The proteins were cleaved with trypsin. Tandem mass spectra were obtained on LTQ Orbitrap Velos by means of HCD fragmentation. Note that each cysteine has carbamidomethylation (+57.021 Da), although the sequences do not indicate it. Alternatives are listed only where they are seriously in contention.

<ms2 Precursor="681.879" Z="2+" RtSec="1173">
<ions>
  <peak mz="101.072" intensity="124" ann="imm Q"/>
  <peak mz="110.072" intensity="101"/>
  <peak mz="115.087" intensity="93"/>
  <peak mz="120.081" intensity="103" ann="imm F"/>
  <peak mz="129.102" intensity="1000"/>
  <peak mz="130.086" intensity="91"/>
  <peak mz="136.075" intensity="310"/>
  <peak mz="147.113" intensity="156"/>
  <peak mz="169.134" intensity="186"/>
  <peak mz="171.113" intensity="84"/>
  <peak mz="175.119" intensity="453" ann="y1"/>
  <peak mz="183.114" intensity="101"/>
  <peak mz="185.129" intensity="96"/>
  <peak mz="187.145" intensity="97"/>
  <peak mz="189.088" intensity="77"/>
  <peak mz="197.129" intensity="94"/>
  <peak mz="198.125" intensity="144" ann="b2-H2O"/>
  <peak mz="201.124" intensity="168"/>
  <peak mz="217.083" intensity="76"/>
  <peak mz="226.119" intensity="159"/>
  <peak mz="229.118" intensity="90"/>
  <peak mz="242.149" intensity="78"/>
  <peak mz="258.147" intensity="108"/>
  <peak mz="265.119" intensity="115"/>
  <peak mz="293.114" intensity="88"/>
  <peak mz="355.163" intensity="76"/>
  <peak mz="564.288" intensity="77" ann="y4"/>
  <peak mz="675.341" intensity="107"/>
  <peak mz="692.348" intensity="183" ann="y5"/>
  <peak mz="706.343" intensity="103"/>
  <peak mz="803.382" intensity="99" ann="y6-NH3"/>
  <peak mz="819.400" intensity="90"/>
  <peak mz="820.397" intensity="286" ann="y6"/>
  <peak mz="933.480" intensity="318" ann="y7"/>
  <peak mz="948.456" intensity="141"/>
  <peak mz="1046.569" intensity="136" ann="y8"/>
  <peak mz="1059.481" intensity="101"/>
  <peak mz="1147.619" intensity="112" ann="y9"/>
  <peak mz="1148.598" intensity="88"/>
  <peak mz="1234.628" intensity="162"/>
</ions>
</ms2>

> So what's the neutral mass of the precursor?
1361.743 Da. Working: subtract the proton mass 1.00728 from the m/z, then multiply by 2.

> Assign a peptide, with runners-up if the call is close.
* KSTILQQQFNR (confidence 0.99)

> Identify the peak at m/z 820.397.
m/z 820.397 corresponds to y6, i.e. the last 6 residues (QQQFNR), charge 1+.